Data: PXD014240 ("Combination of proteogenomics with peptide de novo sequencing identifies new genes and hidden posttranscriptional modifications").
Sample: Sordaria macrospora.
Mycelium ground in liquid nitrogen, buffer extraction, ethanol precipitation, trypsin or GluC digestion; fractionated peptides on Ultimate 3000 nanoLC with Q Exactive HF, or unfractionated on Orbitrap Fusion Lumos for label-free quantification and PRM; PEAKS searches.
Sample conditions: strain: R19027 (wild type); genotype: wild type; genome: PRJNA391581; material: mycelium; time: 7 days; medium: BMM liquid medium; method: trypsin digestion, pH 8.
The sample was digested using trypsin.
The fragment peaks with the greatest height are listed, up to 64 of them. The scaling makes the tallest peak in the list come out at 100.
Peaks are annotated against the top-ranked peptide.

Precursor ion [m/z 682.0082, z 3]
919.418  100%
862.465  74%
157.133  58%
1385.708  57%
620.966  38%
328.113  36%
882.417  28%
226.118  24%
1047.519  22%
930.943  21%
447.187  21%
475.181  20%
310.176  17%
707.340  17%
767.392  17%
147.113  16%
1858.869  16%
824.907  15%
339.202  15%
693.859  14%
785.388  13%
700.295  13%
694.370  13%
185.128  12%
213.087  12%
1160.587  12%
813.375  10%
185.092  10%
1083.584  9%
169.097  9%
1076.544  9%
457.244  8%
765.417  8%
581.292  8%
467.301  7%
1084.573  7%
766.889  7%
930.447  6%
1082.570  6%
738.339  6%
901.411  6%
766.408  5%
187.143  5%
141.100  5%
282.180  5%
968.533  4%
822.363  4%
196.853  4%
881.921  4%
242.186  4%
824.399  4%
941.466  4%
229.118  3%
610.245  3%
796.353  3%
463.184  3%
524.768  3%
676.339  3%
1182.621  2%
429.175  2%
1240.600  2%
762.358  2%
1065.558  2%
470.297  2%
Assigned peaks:
* 147.11 = y1+ +K
* 310.18 = y2+ +Y
* 457.24 = y3+ +F
* 707.34 = y5+ +SY
* 822.36 = y6+ +D
* 919.42 = y7+ +P
* 1047.52 = y8+ +K
* 1160.59 = y9+ +L
* 1385.71 = y11+ +PQ
* 766.89 = y12++ +F
* 824.40 = y13++ +D
* 881.92 = y14++ +D
* 930.45 = y15++ +P
* 185.13 = b2+ +AI
* 282.18 = b3+ +P
* 901.41 = y7-H2O+
* 738.34 = b7-H2O+
* 785.39 = b14-H2O++
* 157.13 = a2+
* 676.34 = prec-NH3+++
* 185.09 = internal PD-CO
* 213.09 = internal PD
* 226.12 = internal PQ
* 242.19 = internal LK
* 328.11 = internal PDD
* 339.20 = internal PQL
* 463.18 = internal PDSY
* 475.18 = internal PDDF
* 610.25 = internal PDSYF
* 700.30 = internal PDDFPQ
Rank 1: AIPDDFPQLKPDSYFYK [99%]
Mods: none | Matched intensity: 58% | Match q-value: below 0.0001 | Protein: Uncharacterized protein (SMACR_02575, A0A8S8ZX49) | Location: 199-215 | Measured neutral mass: 2043.003 Da | Residues whose order the peaks leave open: A1-I2, P7-Q8, S13-Y14